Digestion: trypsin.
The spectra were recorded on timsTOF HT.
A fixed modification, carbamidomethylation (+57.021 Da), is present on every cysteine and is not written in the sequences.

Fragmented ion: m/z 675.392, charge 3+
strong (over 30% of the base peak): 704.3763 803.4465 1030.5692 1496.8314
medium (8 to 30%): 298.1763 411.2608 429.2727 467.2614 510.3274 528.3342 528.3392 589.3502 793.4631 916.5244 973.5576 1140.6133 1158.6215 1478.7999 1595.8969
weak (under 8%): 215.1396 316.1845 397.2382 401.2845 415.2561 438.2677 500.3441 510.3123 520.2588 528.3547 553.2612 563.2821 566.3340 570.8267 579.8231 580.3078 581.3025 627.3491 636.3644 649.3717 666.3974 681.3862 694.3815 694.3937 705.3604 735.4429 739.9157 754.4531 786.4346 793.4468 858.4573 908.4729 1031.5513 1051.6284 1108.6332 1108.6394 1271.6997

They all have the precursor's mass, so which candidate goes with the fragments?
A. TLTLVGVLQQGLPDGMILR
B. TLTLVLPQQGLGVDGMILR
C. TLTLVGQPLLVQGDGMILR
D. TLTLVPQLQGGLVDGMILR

D = TLTLVPQLQGGLVDGMILR.

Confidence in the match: confident, 99%
Interpreted peaks: 215.14 [b2] | 298.18 [b3-18] | 316.18 [b3] | 401.28 [y3] | 411.26 [b4-18] | 429.27 [b4] | 467.26 [internal PQLQ] | 500.34 [a5] | 510.33 [b5-18] | 528.34 [b5] | 579.82 [y11^2] | 581.30 [internal PQLQGG] | 589.35 [y5] | 627.35 [y12-18^2] | 636.36 [y12^2] | 704.38 [y6] | 735.44 [b7-18] | 739.92 [y14-18^2] | 803.45 [y7] | 916.52 [y8] | 973.56 [y9] | 1030.57 [y10] | 1051.63 [b10] | 1108.63 [b11] | 1140.61 [y11-18] | 1158.62 [y11] | 1271.70 [y12] | 1478.80 [y14-18] | 1496.83 [y14] | 1595.90 [y15]